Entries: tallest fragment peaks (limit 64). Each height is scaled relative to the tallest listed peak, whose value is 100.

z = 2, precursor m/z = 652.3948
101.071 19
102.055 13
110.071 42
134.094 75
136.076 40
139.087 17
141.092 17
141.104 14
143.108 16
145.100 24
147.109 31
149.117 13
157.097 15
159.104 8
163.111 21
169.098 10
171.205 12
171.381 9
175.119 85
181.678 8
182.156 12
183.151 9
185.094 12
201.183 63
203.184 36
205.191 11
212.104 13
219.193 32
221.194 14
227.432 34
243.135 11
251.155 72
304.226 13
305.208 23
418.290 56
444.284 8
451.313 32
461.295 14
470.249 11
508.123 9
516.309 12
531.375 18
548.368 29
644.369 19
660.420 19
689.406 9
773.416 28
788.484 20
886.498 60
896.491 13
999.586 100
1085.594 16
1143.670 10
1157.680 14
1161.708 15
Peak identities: 175.119 (y(1) +R) | 516.309 (y(4) +VLE) | 644.369 (y(5) +Q) | 773.416 (y(6) +E) | 886.498 (y(7) +I) | 418.290 (b(1) +(itraq8)-I) | 531.375 (b(2) +I) | 660.420 (b(3) +E) | 788.484 (b(4) +Q) | 101.071 (Q immonium) | 102.055 (E immonium)
Interpretation: (itraq8)-IIEQVLER
Probability correct: 0.95
Also possible: n/a
PTMs: an iTRAQ 8-plex tag on the N-terminus; Molecular formula: C51[13C]7H102N15[15N]O17; Precursor mass error: -4.9 ppm; Share of listed intensity explained: 26%; Bond coverage: 5 of 7; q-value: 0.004; Source protein: VPS33B late endosome and lysosome associated (VPS33B, A0A452EGX5); Precursor neutral mass: 1302.775 Da

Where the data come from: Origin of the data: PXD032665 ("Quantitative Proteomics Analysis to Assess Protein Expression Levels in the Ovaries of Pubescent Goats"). Derived from Capra hircus. Experimental condition: strain: Anhui white goat; material: ovary; itraq mix: prepubertal and pubertal ovaries. Enzyme: trypsin. Spectra from Q Exactive HF.